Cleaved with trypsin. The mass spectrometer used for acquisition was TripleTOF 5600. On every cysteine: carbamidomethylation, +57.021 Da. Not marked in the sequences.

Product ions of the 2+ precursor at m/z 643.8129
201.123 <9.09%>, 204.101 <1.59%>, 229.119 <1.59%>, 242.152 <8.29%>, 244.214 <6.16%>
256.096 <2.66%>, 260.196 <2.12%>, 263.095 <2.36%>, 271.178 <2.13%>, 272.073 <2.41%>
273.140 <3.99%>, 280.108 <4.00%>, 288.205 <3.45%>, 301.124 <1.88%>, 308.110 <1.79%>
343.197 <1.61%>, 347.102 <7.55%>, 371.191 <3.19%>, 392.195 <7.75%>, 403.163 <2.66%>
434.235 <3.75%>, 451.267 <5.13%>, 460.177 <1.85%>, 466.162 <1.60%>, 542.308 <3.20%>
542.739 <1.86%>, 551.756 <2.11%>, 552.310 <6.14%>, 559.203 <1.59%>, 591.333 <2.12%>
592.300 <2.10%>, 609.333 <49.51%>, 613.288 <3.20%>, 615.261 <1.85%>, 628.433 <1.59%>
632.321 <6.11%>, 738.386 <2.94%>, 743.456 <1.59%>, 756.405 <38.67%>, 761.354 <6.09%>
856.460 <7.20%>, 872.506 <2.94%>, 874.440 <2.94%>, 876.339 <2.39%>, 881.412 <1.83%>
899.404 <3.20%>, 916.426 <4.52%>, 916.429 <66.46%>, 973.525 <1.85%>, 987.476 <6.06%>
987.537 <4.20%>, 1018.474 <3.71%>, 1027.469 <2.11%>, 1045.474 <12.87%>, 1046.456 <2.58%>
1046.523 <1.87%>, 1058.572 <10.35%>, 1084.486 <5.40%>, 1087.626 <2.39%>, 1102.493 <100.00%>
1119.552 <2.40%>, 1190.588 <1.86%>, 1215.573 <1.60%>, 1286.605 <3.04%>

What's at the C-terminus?
Arginine, i.e. R.

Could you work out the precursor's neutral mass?
That works out to 1285.611 Da: (m/z − 1.00728) × 2.

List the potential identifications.
ALGECFGTYLR
Probability: 0.99

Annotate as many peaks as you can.
1102.493 y9+; 916.429 y7+; 609.333 y5+; 756.405 y6+; 1045.474 y8+; 242.152 b3+; 347.102 internal GEC; 552.310 y4+; 1084.486 y9-H2O+; 451.267 y3+; 434.235 y3-NH3+; 288.205 y2+; 899.404 y7-NH3+; 371.191 b4+; 738.386 y6-H2O+; 271.178 y2-NH3+; 591.333 y5-H2O+; 551.756 y9++; 1027.469 y8-H2O+; 592.300 y5-NH3+; 542.739 y9-H2O++; 343.197 a4+; 1215.573 y10+

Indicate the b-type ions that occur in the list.
b3 and b4.

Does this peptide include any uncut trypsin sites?
It has none.